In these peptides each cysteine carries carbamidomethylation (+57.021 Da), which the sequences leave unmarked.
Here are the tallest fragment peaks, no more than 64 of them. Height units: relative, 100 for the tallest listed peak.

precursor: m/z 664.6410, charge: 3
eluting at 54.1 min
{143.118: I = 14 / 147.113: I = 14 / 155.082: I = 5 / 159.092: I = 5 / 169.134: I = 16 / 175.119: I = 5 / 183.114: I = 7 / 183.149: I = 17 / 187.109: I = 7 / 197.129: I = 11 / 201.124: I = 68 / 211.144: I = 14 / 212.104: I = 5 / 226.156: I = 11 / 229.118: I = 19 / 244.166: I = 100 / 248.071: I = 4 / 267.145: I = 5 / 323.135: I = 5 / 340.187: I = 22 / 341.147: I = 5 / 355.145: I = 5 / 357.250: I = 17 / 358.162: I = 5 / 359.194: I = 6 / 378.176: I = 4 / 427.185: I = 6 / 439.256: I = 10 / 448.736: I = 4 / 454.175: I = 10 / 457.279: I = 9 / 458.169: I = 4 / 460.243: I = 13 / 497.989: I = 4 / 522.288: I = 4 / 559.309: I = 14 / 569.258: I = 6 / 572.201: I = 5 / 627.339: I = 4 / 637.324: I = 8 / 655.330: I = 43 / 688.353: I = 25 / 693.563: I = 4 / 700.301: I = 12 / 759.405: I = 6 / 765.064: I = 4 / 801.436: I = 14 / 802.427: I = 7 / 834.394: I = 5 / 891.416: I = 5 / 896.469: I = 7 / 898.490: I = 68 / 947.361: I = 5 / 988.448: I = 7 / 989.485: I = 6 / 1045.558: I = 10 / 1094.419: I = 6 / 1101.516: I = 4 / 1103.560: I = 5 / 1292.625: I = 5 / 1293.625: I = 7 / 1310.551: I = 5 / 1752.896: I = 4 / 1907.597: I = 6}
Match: DLEGPGMSCFPLEVTDPK, confident
Molecular formula: C86H134N20O30S2 | Calculated monoisotopic mass: 1990.9016 Da | Precursor error: -0.2 ppm | Explained intensity: 67% | Bond coverage: 13 of 17 | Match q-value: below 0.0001 | Protein: 1-acylglycerone phosphate reductase (FUG_LOCUS580733, A0A4U9EJQ2) | Location: 45-62 | Organism: Gibberella zeae | Observed mass: 1990.901 Da | Residues whose order the peaks leave open: D1-L2, G4-G6, S8-C9
Peak assignments:
m/z 147.113: y1
m/z 244.166: y2
m/z 359.194: y3
m/z 460.243: y4
m/z 559.309: y5
m/z 688.353: y6
m/z 801.436: y7
m/z 898.490: y8
m/z 1045.558: y9
m/z 1292.625: y11
m/z 229.118: b2
m/z 358.162: b3
m/z 569.258: b6
m/z 700.301: b7
m/z 947.361: b9
m/z 226.156: y2-H2O
m/z 201.124: a2
m/z 155.082: int. GP
m/z 183.149: int. PL-CO
m/z 211.144: int. PL
m/z 212.104: int. GPG
m/z 248.071: int. SC
m/z 340.187: int. PLE
m/z 341.147: int. EGPG
m/z 439.256: int. PLEV
m/z 655.330: int. PLEVTD
Probable second peptide in the scan: AVPVFLLHDGGGTTFSYHCLEPLK, 4+, precursor 665.34. Ions: y3 357.250, y6 759.405, y7 896.469, y10 1293.625

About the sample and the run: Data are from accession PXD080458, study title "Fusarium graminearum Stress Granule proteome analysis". The sample originates from Fusarium graminearum. The proteins were cleaved with trypsin. The mass spectrometer used for acquisition was Q Exactive.